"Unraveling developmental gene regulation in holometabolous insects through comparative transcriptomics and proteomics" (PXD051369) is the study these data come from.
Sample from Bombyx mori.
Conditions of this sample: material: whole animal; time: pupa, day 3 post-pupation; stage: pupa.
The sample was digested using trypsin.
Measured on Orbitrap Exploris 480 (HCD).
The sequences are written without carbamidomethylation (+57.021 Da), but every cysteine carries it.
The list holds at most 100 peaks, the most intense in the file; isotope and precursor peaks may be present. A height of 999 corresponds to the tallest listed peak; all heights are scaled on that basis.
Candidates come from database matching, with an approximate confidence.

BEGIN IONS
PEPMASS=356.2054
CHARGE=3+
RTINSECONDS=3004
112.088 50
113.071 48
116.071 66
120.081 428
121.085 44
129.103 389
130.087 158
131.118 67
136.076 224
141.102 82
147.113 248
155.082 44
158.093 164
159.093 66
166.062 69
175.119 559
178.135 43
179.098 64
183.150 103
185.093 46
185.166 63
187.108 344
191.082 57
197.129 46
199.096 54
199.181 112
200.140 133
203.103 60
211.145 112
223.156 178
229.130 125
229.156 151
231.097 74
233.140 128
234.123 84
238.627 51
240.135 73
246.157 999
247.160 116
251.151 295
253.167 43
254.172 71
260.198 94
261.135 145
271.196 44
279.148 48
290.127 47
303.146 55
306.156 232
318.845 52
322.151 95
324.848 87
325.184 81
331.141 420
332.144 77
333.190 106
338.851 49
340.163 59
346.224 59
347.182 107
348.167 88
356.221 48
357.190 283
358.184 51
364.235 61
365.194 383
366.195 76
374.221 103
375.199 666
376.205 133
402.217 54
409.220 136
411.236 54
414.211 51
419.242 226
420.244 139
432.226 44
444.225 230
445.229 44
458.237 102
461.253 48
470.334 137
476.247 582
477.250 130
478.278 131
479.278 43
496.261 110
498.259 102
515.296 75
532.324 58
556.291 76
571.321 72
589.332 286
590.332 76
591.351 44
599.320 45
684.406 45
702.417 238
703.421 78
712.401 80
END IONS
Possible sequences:
* NLHILTEAR - confident, 99%
Mods: none | Share of listed intensity explained: 43% | Bonds covered: 6 of 8 | Source protein: Glucose-methanol-choline oxidoreductase N-terminal domain-containing protein (A0A8R1WIU0) | Position in protein: 355-363 | Protein's organism: Bombyx mori | Residues the ladder does not order: N1-H3
Matched peaks: R-NH3 immonium at 112.088, y1-NH3 at 158.093, y1 at 175.119, y3-H2O^2+ at 179.098, a2 at 200.140, y2-NH3 at 229.130, y4^2+ at 238.627, y2 at 246.157, y2 M+1 at 247.160, b3-H2O at 347.182, b3-NH3 at 348.167, y3-H2O at 357.190, int LHI at 364.235, b3 at 365.194, b3 M+1 at 366.195, y3 at 375.199, y3 M+1 at 376.205, y4-H2O at 458.237, b4-NH3 at 461.253, y4 at 476.247, y4 M+1 at 477.250, b4 at 478.278, b4 M+1 at 479.278, y5-H2O at 571.321, y5 at 589.332, y5 M+1 at 590.332, y6-H2O at 684.406, y6 at 702.417, y6 M+1 at 703.421